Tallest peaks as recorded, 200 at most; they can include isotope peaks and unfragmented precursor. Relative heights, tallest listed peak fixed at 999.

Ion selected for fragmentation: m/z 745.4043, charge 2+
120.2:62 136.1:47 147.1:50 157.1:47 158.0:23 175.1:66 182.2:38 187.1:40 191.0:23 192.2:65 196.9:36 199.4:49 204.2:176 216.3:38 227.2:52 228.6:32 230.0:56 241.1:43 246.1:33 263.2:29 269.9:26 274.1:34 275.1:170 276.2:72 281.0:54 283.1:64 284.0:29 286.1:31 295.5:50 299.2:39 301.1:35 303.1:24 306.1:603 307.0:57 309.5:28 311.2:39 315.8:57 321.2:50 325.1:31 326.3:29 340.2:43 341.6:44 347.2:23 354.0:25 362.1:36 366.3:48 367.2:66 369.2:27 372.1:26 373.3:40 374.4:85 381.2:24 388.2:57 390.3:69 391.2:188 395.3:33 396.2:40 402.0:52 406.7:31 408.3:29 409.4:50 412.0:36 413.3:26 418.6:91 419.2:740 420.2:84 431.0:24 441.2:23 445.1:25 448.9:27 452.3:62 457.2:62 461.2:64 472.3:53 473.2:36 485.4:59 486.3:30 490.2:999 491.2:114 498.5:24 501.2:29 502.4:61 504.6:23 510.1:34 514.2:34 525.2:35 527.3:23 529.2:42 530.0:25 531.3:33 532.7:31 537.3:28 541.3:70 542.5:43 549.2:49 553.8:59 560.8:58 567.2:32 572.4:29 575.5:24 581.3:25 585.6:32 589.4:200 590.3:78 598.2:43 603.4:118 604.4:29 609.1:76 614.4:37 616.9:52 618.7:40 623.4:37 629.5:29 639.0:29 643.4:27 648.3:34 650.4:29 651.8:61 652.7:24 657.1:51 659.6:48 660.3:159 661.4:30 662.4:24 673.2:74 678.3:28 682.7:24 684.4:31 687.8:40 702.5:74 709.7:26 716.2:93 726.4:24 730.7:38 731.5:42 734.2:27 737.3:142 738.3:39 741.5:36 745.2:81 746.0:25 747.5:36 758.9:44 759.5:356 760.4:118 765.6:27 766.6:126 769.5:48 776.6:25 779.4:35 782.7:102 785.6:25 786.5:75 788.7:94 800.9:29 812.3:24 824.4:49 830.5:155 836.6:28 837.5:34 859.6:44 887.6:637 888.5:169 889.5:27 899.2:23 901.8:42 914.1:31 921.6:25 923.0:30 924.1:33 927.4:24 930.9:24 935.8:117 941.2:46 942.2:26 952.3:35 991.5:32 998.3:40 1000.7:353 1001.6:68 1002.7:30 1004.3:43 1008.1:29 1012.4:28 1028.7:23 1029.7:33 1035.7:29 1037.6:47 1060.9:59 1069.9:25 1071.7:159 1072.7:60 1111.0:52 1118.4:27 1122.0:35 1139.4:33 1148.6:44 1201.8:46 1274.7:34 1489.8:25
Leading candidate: [Formyl]-YNLALGAGLSQVAGK (confidence 90%)
Calculated monoisotopic mass: 1488.7936 Da; Precursor error: +0.3 ppm; Bond coverage: 14 of 14; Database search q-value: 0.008; Measured neutral mass: 1488.794 Da
Matched peaks: 136.1 imm. Y, 147.1 y1, 187.1 y2-NH3, 192.2 b1, 204.2 y2, 275.1 y3, 306.1 b2, 374.4 y4, 391.2 a3, 419.2 b3, 420.2 b3 13C, 472.3 b4-H2O, 485.4 y5-NH3, 490.2 b4, 491.2 b4 13C, 502.4 y5, 572.4 y6-NH3, 589.4 y6, 590.3 y6 13C, 603.4 b5, 604.4 b5 13C, 643.4 b6-NH3, 660.3 b6, 661.4 b6 13C, 702.5 y7, 731.5 b7, 737.3 parent-NH3++, 741.5 y8-H2O, 759.5 y8, 760.4 y8 13C, 830.5 y9, 887.6 y10, 888.5 y10 13C, 1000.7 y11, 1001.6 y11 13C, 1071.7 y12, 1072.7 y12 13C

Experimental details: This one is from Methylorubrum extorquens PA1. The sample: strain: PA1; material: bacterial cells. For digestion, trypsin was used. The spectra come from Orbitrap Fusion, and fragmentation was by HCD. Expect fragment mass errors of up to 0.5 m/z.